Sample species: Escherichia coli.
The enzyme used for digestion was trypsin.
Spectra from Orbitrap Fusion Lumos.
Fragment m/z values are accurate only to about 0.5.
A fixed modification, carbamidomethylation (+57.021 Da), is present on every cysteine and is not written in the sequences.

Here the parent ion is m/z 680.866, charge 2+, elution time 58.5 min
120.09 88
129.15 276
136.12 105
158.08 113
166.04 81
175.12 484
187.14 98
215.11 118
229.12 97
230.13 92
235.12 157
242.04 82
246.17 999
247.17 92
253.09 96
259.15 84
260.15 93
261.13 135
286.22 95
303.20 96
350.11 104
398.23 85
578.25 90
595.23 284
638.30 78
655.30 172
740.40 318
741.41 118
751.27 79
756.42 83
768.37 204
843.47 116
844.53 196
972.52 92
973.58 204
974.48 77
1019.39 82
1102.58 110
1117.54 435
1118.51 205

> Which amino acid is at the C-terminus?
Arginine (R).

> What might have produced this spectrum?
GAMEESGAVLIKR
Probability correct: 99%

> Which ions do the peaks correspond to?
175.12: y1, 129.15: b2, 843.47: y8, 158.08: y1-NH3, 303.20: y2, 286.22: y2-NH3, 260.15: b3, 972.52: y9, 398.23: y3-H2O, 756.42: y7, 242.04: b3-H2O

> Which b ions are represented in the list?
b2 and b3.